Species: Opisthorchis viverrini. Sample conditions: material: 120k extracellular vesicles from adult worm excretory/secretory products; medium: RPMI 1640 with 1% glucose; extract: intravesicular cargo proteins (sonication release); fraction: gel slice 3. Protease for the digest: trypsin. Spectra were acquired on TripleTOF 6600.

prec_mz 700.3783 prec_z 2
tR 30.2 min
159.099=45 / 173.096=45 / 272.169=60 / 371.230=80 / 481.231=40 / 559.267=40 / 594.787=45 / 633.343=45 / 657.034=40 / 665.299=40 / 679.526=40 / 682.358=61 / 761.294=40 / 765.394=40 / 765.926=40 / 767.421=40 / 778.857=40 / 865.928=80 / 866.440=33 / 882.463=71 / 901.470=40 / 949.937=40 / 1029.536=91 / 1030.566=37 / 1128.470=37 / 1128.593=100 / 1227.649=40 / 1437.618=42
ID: TAVVFDIGSVYTK 90%
PTMs: none
Calculated mass: 1398.7395 Da
Mass error: +1.8 ppm
Matched intensity: 41%
Backbone bonds with an ion: 5 of 12
Taxon: Opisthorchis viverrini
Order taken from the database: T1-A2, I7-K13
Fragment matches: 173.096 -> b2, 272.169 -> b3, 371.230 -> b4, 633.343 -> b6, 767.421 -> y7, 882.463 -> y8, 1029.536 -> y9, 1128.593 -> y10, 1227.649 -> y11